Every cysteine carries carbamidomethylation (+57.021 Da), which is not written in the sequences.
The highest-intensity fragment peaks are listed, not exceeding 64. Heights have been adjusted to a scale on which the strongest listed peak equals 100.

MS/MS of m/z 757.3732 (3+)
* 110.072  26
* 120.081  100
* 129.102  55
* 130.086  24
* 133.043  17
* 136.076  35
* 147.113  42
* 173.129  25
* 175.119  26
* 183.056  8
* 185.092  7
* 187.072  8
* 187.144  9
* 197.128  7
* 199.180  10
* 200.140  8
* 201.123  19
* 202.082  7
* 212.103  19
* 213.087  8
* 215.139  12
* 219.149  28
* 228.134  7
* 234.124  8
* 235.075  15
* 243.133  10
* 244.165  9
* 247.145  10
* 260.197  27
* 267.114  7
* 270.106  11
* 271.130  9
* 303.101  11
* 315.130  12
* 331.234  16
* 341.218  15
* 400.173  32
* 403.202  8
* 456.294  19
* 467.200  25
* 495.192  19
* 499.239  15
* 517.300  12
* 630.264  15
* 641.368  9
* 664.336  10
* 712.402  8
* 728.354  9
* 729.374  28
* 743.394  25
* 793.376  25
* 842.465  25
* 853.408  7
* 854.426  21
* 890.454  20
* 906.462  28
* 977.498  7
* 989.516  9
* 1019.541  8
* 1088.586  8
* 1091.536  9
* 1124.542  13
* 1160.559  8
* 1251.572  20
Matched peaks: y1 +K at 147.113, y2 +L at 260.197, y3 +A at 331.234, y5 +GE at 517.300, y6 +M[Oxidation] at 664.336, y7 +E at 793.376, y8 +I at 906.462, y9 +L at 1019.541, b7 at 743.394, b8 +F at 890.454, b9 +S at 977.498, b10 +N at 1091.536, b11 +C at 1251.572, y1-H2O at 129.102, y1-NH3 at 130.086, y7-CH4SO at 729.374, y8-CH4SO at 842.465, immonium F at 120.081, immonium C(cam) at 133.043
Call: KLGEDTVFSNCLIEM[Oxidation]GEALK
Estimated probability: 0.99
Mods: oxidation on M15 | Elemental formula: C97H160N24O34S2 | Mass error: +0.3 ppm | Intensity explained: 45% | Bond coverage: 12 of 19 | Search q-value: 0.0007 | Measured neutral mass: 2269.098 Da

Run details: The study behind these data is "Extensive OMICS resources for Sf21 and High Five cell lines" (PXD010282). Organisms in this study: Spodoptera frugiperda and Trichoplusia ni. Sample details: strain: Sf21; material: cells; extract: tryptic peptides, high pH reversed-phase prefractionated; method: MaxQuant Andromeda peak list, HCD FTMS. Proteins were digested with trypsin. Note that fragments of known charge are reported as if singly charged.